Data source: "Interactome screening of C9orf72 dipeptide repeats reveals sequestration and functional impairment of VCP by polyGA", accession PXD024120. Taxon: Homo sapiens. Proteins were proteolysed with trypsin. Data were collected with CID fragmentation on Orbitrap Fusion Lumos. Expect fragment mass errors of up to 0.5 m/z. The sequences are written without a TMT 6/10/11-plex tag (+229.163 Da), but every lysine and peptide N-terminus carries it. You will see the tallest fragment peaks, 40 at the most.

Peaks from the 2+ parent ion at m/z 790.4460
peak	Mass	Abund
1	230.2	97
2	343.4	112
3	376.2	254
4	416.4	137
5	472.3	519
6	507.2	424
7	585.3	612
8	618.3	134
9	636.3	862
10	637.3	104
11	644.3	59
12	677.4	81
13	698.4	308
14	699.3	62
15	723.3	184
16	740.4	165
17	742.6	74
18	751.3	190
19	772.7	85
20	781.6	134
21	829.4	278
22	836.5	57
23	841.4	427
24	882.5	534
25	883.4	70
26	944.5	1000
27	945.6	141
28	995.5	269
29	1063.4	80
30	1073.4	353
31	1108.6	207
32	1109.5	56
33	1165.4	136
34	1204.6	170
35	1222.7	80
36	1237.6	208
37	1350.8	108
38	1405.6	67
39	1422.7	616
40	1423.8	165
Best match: LELIMDEMK [confident, 99%]
Elemental formula: C64[13C]8H124N12[15N]2O20S2
Theoretical neutral mass: 1578.8767 Da
Mass error: +0.5 ppm
Matched intensity: 73%
Cleavages seen: 8 of 8
Organism: Homo sapiens
Order not shown by the fragments: none
Fragment matches: 343.4 -> b1, 376.2 -> y1, 472.3 -> b2, 507.2 -> y2, 585.3 -> b3, 618.3 -> y3-H2O, 636.3 -> y3, 637.3 -> y3 13C, 698.4 -> b4, 699.3 -> b4 13C, 751.3 -> y4, 781.6 -> prec-H2O²⁺, 829.4 -> b5, 882.5 -> y5, 883.4 -> y5 13C, 944.5 -> b6, 945.6 -> b6 13C, 995.5 -> y6, 1073.4 -> b7, 1108.6 -> y7, 1109.5 -> y7 13C, 1204.6 -> b8, 1237.6 -> y8